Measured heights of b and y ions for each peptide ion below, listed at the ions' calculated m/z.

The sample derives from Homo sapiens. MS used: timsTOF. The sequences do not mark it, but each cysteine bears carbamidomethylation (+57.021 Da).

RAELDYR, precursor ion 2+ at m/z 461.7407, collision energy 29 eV
[338.18 1000] (y2+); [357.19 577] (b3+); [470.27 235] (b4+); [566.29 306] (y4+); [585.30 552] (b5+); [695.34 74] (y5+); [748.36 176] (b6+); [766.37 194] (y6+)

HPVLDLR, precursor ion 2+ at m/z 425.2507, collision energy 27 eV
[235.12 468] (b2+); [288.20 406] (y2+); [447.27 248] (b4+); [516.31 516] (y4+); [562.30 244] (b5+); [615.38 1000] (y5+)

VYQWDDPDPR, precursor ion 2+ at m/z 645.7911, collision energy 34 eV
[263.14 139] (b2+); [272.17 1000] (y2+); [387.20 193] (y3+); [391.20 215] (b3+); [484.25 507] (y4+); [577.28 210] (b4+); [599.28 87] (y5+); [692.30 116] (b5+); [714.31 217] (y6+); [807.33 76] (b6+);
[900.38 483] (y7+); [1028.44 137] (y8+); [1191.51 68] (y9+)

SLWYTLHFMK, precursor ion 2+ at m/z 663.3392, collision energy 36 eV
[425.22 555] (y3+); [562.28 329] (y4+); [776.41 433] (y6+); [939.48 1000] (y7+); [1125.56 299] (y8+)

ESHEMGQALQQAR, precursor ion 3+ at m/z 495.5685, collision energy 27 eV
[354.14 338] (b3+); [374.21 338] (y3+); [400.16 1000] (b7++); [483.18 621] (b4+); [502.27 738] (y4+); [615.36 545] (y5+); [634.81 689] (y11++); [671.25 414] (b6+); [686.39 717] (y6+); [799.30 172] (b7+);
[814.45 393] (y7+)